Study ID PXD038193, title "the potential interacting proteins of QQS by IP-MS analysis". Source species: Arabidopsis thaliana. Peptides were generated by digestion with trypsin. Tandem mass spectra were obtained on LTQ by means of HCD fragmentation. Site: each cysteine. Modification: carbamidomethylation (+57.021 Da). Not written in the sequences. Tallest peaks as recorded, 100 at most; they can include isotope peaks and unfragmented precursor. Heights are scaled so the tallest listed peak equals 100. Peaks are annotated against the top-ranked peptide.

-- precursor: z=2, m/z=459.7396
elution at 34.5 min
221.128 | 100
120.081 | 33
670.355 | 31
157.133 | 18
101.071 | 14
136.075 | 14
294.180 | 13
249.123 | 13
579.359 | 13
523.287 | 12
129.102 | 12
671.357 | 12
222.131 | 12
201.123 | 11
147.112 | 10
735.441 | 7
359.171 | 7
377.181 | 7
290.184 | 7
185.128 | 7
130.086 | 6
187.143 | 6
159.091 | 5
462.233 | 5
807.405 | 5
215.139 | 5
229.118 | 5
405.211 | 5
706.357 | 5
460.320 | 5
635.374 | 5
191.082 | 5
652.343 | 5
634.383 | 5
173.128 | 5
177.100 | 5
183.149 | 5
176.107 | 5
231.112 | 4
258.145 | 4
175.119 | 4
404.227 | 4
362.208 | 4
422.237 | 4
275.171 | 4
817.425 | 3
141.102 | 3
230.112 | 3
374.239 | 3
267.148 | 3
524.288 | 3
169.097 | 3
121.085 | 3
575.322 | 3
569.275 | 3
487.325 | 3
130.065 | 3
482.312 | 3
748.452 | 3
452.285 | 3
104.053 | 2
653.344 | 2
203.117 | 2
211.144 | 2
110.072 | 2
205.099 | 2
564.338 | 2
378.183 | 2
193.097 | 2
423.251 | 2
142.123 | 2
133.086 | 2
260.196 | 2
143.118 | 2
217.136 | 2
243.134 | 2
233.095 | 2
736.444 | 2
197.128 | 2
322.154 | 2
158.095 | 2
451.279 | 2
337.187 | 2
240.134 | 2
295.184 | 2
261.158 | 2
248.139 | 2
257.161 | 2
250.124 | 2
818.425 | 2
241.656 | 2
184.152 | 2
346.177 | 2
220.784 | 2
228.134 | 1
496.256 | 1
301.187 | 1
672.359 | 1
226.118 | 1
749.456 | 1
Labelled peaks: y1 +K at 147.112 | y2 +F at 294.180 | y3 +Q at 422.237 | y4 +T at 523.287 | y5 +F at 670.355 | y6 +F at 817.425 | b2 +TF at 249.123 | y1-H2O at 129.102 | y1-NH3 at 130.086 | y3-H2O at 404.227 | y3-NH3 at 405.211 | y5-H2O at 652.343 | b2-H2O at 231.112 | a2 at 221.128 | internal TQ at 230.112 | internal FTQ-H2O at 359.171 | internal FTQ at 377.181 | imm. Q at 101.071 | imm. F at 120.081 | imm. F M+1 at 121.085 | a2 M+1 at 222.131 | b2 M+1 at 250.124 | y2 M+1 at 295.184 | internal FTQ M+1 at 378.183 | y4 M+1 at 524.288 | y5-H2O M+1 at 653.344 | y5 M+1 at 671.357 | y5 M+2 at 672.359 | y6 M+1 at 818.425
Top candidate: TFFTQFK - 0.99
Chemical formula: C46H63N9O11
Theoretical neutral mass: 917.4647 Da
Measured neutral mass: 917.465 Da